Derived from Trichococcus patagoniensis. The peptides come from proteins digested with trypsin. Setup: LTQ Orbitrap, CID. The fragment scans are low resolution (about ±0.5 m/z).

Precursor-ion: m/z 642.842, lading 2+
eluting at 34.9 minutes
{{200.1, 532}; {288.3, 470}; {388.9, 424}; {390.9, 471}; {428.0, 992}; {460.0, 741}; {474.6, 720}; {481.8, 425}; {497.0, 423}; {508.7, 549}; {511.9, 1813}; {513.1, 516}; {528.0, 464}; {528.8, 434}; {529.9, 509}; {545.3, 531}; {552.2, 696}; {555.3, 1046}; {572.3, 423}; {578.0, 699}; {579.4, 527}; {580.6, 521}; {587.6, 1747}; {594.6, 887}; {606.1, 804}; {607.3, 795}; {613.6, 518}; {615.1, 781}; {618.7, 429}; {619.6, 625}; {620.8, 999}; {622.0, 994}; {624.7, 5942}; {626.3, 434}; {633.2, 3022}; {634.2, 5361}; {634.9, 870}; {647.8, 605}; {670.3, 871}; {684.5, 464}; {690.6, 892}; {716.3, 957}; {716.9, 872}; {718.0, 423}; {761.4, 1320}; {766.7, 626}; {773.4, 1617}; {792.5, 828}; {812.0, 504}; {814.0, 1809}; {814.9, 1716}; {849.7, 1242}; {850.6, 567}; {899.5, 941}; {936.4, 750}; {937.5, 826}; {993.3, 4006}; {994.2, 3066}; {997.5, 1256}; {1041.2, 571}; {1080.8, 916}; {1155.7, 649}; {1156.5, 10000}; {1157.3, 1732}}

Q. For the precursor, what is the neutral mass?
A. That works out to 1283.669 Da: (m/z − 1.00728) × 2.

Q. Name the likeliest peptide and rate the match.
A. KYGYGELWLR
Estimated confidence: confident, 99%
Not ruled out: none close

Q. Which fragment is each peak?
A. 288.3 is y2; 716.3 is y5; 773.4 is y6; 936.4 is y7; 993.3 is y8; 1156.5 is y9; 997.5 is b8; 552.2 is b5-NH3; 670.3 is a6; 634.2 is precursor-H2O²⁺; 994.2 is y8+i

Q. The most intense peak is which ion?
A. m/z 1156.5: y9, the last 9 residues (YGYGELWLR), charge 1+.